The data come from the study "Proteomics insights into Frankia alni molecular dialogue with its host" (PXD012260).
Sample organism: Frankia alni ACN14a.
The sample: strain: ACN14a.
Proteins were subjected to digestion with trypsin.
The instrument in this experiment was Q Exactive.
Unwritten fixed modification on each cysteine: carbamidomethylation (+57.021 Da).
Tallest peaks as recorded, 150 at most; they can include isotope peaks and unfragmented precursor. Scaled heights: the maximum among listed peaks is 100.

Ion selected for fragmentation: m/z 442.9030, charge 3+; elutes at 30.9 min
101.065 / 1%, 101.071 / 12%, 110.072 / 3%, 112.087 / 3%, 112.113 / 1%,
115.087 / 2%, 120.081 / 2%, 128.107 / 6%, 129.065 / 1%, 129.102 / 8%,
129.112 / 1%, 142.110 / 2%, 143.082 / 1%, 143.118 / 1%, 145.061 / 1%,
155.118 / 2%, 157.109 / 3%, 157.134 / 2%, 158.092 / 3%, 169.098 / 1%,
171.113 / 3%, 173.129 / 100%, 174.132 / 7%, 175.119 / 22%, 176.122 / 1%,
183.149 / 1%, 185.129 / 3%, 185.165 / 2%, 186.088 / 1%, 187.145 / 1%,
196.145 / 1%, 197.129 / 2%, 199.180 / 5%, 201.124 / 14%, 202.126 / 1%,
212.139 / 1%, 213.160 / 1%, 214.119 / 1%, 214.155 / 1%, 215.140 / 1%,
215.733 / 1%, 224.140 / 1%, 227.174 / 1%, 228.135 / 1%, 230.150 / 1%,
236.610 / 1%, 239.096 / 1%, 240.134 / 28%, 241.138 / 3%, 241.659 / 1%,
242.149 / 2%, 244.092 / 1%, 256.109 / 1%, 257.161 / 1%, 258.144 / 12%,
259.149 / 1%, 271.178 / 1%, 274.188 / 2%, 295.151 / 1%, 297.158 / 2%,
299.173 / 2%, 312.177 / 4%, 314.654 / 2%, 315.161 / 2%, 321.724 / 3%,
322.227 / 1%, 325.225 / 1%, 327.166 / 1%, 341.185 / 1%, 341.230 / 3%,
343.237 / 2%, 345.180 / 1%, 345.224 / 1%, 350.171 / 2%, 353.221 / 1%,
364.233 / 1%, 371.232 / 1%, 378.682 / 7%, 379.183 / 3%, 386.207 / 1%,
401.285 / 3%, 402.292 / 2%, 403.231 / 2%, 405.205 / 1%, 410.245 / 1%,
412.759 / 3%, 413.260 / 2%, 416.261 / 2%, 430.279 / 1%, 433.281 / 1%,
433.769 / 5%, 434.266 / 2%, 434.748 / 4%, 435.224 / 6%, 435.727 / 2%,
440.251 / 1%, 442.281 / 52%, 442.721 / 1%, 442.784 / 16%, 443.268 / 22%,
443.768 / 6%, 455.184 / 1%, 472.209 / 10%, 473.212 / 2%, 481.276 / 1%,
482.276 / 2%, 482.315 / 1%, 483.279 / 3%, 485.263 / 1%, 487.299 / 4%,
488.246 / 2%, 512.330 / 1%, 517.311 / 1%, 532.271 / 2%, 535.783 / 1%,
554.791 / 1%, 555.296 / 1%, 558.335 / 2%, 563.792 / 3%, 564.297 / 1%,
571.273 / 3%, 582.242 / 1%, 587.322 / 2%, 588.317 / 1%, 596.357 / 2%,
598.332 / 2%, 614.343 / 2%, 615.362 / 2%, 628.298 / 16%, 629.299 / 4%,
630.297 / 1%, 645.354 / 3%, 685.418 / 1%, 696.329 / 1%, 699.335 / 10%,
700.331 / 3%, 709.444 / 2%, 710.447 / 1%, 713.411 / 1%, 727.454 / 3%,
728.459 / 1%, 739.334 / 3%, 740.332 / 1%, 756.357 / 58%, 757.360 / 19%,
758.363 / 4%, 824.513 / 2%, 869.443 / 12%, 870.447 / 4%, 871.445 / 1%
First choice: TVGSLIGAGVCHR (0.99)
PTMs: only the fixed ones | Precursor mass error: -0.2 ppm | Share of listed intensity explained: 64% | Protein match: Amidohydrolase-related domain-containing protein (FRAAL3096, Q0RL65) | Organism: Frankia alni | Measured neutral mass: 1325.687 Da | Stretches of unproven order: T1-V2
Fragment assignments:
internal GA-CO	101.071
imm H	110.072
imm R-NH3	112.087
internal GA	129.065
imm R	129.112
internal IG-CO	143.118
internal GS	145.061
y1-H2O	157.109
y1-NH3	158.092
internal IG	171.113
a2	173.129
a2 isotope	174.132
y1	175.119
y1 isotope	176.122
internal GAG	186.088
internal LI-CO	199.180
b2	201.124
b2 isotope	202.126
internal LI	227.174
internal AGV	228.135
a3	230.150
y3²⁺	236.610
b3-H2O	240.134
b3-H2O isotope	241.138
internal IGA	242.149
b3	258.144
b3 isotope	259.149
y2-NH3	295.151
internal IGAG	299.173
y2	312.177
y5²⁺	314.654
b4-H2O	327.166
b4	345.180
y6²⁺	350.171
internal GSLI	371.232
y7²⁺	378.682
y7²⁺ isotope	379.183
y8²⁺	435.224
y8²⁺ isotope	435.727
b5-H2O	440.251
y3-NH3	455.184
y3	472.209
y3 isotope	473.212
y11-H2O²⁺	554.791
y11-H2O²⁺ isotope	555.296
y11²⁺	563.792
y11²⁺ isotope	564.297
y4	571.273
y5	628.298
y5 isotope	629.299
y5 2nd isotope	630.297
y6	699.335
y7-NH3	739.334
y7-NH3 isotope	740.332
y7	756.357
y7 isotope	757.360
y7 2nd isotope	758.363
y8	869.443
y8 isotope	870.447
y8 2nd isotope	871.445